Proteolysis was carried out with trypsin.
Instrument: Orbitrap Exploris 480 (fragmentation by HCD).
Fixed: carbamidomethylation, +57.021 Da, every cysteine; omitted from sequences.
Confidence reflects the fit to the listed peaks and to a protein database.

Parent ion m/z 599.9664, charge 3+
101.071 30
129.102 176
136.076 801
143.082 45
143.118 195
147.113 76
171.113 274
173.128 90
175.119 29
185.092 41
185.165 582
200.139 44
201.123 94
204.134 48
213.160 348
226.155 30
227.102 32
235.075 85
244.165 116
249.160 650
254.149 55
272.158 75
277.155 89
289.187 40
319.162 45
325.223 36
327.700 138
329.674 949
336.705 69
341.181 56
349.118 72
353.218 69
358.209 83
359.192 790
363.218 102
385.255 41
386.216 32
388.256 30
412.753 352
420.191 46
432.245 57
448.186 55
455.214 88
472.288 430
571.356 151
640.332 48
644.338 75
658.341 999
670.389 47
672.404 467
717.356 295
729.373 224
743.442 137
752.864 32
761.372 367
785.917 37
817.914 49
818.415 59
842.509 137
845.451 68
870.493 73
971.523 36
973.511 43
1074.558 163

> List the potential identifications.
YISM[+15.9949]NVTQKPFDNPK, confident

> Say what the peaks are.
101.071 -> imm. Q, 129.102 -> y1-H2O, 136.076 -> imm. Y, 147.113 -> y1, 226.155 -> y2-H2O, 244.165 -> y2, 249.160 -> a2, 277.155 -> b2, 341.181 -> y3-NH3, 349.118 -> internal SM[+15.9949]N, 358.209 -> y3, 448.186 -> internal SM[+15.9949]NV, 644.338 -> y11^2+, 717.356 -> y6, 729.373 -> y13-CH4SO^2+, 752.864 -> y13-NH3^2+, 761.372 -> y13^2+, 785.917 -> y14-CH4SO^2+, 817.914 -> y14^2+, 818.415 -> y14^2+ isotope, 845.451 -> y7, 973.511 -> y8, 1074.558 -> y9

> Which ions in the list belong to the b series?
b2.